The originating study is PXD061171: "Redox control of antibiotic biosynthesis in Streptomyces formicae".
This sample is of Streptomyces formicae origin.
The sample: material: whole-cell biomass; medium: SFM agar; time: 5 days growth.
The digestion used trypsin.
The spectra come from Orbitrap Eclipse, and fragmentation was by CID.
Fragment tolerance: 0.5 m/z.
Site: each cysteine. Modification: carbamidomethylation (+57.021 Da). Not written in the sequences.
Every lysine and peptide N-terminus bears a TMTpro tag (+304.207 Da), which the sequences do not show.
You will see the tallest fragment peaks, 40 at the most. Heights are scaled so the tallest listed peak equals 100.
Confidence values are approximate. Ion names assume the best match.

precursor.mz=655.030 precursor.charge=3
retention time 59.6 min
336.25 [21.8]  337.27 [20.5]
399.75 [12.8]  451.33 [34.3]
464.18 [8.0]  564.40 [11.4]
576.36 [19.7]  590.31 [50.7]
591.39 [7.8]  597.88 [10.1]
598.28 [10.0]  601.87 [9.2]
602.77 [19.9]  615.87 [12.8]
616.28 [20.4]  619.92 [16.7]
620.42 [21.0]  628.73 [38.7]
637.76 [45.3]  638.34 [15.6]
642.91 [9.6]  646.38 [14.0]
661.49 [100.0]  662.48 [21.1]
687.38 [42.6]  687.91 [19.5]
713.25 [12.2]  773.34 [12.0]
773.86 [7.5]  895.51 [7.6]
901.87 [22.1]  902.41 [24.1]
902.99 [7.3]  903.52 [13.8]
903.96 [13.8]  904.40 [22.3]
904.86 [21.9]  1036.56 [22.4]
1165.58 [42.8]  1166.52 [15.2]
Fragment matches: 399.75 (y4++), 451.33 (y1), 564.40 (y2), 590.31 (b3), 591.39 (b3 iso1), 642.91 (b9-H2O++), 661.49 (y3), 662.48 (y3 iso1), 687.38 (y9++), 773.34 (y11++), 1036.56 (b7), 1165.58 (b8), 1166.52 (b8 iso1)
Candidate peptides:
1) IGDGPYEEHPIK - 0.99
Chemical formula: C77[13C]14H141N17[15N]4O26; Bond coverage: 7 of 11; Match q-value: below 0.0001; Organism: Streptomyces formicae; Observed mass: 1962.068 Da; Residues the ladder does not order: G2-D3, G4-E7